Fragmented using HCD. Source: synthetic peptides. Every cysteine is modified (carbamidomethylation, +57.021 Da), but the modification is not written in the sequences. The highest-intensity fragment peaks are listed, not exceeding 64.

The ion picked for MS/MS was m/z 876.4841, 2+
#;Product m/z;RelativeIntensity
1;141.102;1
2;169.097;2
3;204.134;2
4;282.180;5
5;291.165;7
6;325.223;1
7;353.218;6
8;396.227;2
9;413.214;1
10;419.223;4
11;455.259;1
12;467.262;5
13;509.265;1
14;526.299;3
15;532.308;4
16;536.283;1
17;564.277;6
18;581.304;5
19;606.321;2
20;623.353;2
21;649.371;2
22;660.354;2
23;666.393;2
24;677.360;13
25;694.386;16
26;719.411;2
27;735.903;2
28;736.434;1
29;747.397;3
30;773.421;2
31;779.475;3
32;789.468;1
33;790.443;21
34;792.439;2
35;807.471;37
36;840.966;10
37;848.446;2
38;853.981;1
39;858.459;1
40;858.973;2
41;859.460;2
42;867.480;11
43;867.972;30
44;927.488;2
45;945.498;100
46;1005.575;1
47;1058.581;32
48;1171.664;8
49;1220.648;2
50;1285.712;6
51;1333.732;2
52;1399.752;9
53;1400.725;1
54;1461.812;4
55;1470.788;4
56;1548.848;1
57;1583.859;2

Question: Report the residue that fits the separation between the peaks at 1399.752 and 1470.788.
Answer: Taking the difference yields 71.036, in agreement with alanine (A), residue mass 71.037.

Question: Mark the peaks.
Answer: a2 = 141.10, b2 = 169.10, y2 = 204.13, b3 = 282.18, y3 = 291.17, a4 = 325.22, b4 = 353.22, internal-LANN = 413.21, y4 = 419.22, internal-NNLL = 455.26, b5 = 467.26, y5 = 532.31, b6-17 = 564.28, b6 = 581.30, internal-PLANNL = 623.35, a7 = 666.39, b7-17 = 677.36, b7 = 694.39, y14^2 = 735.90, y7 = 747.40, a8 = 779.48, b8-17 = 790.44, y15^2 = 792.44, b8 = 807.47, y16^2 = 840.97, y8 = 848.45, precursor-18^2 = 867.48, precursor-17^2 = 867.97, y9-18 = 927.49, y9 = 945.50, b10 = 1005.58, y10 = 1058.58, y11 = 1171.66, y12 = 1285.71, y13 = 1399.75, b14 = 1461.81, y14 = 1470.79, b15 = 1548.85, y15 = 1583.86

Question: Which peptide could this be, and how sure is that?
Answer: {"APLANNLLPTSQLQSGK": "99%"}